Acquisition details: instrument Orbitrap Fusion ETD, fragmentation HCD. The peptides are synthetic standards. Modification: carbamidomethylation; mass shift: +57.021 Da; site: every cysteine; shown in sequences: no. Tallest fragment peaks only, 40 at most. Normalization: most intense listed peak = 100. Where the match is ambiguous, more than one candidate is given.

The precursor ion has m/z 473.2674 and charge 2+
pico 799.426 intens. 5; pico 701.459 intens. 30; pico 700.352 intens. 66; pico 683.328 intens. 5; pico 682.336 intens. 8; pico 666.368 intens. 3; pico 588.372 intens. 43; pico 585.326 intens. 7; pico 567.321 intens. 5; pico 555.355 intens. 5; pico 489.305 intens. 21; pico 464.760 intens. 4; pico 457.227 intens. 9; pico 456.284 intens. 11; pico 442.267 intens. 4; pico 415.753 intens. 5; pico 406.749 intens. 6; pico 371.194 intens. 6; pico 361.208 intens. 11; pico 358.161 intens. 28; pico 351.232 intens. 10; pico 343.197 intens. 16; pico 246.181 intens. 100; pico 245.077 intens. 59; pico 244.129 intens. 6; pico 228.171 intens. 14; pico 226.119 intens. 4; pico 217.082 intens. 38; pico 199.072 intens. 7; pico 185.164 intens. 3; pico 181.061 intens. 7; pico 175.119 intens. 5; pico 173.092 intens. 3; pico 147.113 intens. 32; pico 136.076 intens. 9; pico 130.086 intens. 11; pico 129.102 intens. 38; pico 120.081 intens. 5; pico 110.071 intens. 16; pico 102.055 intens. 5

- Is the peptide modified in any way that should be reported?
  None to report.

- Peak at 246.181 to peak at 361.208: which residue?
  Subtraction gives 115.027, which matches the residue mass of aspartate (D) (115.027).

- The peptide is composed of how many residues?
  Peptide length = 8 residues.

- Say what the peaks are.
  147.113 -> y1, 246.181 -> y2, 361.208 -> y3, 489.305 -> y4, 588.372 -> y5, 701.459 -> y6, 351.232 -> y6(2+), 415.753 -> y7(2+), 245.077 -> b2, 358.161 -> b3, 457.227 -> b4, 585.326 -> b5, 700.352 -> b6, 799.426 -> b7, 129.102 -> y1-H2O, 130.086 -> y1-NH3, 228.171 -> y2-H2O, 343.197 -> y3-H2O, 406.749 -> y7-H2O(2+), 682.336 -> b6-H2O, 683.328 -> b6-NH3, 217.082 -> a2, 244.129 -> int. KD, 442.267 -> int. VKDV, 456.284 -> int. IVKD, 102.055 -> imm. E

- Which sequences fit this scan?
    DEIVKDVK, probability 0.99

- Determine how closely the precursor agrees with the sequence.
  The calculated value is m/z 473.2662, and the resulting error is +2.5 ppm.

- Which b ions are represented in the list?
  b2, b3, b4, b5, b6 and b7.

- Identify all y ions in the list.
  y1, y2, y3, y4, y5, y6 and y7.